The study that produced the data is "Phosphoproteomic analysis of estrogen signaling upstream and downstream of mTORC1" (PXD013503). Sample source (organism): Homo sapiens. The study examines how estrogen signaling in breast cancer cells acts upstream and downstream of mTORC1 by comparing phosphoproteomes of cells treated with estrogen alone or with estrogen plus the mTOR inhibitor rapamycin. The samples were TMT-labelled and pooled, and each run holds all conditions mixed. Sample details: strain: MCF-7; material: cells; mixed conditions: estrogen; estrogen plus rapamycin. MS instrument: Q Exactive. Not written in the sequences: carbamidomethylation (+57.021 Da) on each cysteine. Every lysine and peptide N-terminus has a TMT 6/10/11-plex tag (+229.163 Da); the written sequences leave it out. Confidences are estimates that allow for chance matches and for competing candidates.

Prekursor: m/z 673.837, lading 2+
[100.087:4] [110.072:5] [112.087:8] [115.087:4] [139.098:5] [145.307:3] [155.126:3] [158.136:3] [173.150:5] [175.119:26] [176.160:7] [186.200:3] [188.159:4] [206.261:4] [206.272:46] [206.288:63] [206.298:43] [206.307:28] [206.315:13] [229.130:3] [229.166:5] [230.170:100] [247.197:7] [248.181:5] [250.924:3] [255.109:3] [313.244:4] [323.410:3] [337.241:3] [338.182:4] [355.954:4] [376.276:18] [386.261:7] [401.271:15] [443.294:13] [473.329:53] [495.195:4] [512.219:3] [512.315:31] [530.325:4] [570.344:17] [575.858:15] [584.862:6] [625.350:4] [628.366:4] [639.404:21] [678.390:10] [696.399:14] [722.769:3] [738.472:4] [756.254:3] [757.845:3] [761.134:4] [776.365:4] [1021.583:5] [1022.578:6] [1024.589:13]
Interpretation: no reliable match
Neutral mass: 1345.659 Da